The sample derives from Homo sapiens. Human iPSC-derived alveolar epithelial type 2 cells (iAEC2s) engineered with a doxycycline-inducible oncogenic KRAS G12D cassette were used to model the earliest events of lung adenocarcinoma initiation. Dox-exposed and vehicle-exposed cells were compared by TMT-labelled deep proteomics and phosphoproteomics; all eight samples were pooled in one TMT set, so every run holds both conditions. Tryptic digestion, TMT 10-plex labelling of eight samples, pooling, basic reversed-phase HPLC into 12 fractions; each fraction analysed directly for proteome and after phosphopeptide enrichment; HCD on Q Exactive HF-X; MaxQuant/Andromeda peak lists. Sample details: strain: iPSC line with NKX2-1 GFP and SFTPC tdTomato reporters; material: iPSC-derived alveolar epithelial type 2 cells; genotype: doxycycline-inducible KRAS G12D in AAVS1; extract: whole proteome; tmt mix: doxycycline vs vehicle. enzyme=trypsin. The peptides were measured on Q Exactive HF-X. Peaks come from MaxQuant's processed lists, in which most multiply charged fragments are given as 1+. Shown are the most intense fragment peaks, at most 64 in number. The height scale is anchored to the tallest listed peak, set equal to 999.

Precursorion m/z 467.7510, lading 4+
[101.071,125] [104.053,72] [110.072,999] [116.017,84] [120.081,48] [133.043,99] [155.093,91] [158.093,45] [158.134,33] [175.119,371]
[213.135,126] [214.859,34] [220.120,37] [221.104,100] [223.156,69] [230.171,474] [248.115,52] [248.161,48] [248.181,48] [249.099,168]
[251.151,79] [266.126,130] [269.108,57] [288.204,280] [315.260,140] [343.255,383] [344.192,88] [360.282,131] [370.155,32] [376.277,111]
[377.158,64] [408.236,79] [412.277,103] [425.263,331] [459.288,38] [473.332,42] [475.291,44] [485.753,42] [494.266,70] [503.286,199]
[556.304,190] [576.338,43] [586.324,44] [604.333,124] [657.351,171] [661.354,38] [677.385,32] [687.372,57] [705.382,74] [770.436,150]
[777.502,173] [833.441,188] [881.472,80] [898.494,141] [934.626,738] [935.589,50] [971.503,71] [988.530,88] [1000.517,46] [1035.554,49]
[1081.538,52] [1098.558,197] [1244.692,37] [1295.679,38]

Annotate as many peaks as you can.
* 101.071 = Q immonium
* 104.053 = M immonium
* 110.072 = H immonium
* 133.043 = C(cam) immonium
* 158.093 = y1-17
* 175.119 = y1
* 213.135 = y3^2
* 223.156 = internal HI-28
* 230.171 = cleaved tag
* 251.151 = internal HI
* 266.126 = internal QH
* 269.108 = internal MH
* 288.204 = y2
* 315.260 = a1
* 343.255 = b1
* 370.155 = internal TMH
* 408.236 = y3-17
* 425.263 = y3
* 475.291 = a2
* 485.753 = b6^2
* 503.286 = b2
* 556.304 = y4
* 576.338 = a3
* 586.324 = b3-18
* 604.333 = b3
* 657.351 = y5
* 677.385 = a4
* 687.372 = b4-18
* 705.382 = b4
* 770.436 = y6
* 833.441 = b5
* 881.472 = y7-17
* 898.494 = y7
* 1035.554 = y8
* 1081.538 = b7-17
* 1098.558 = b7

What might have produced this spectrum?
#1 [+229.1629]-IC[+57.0215]TTQHQLTMHIR - 0.99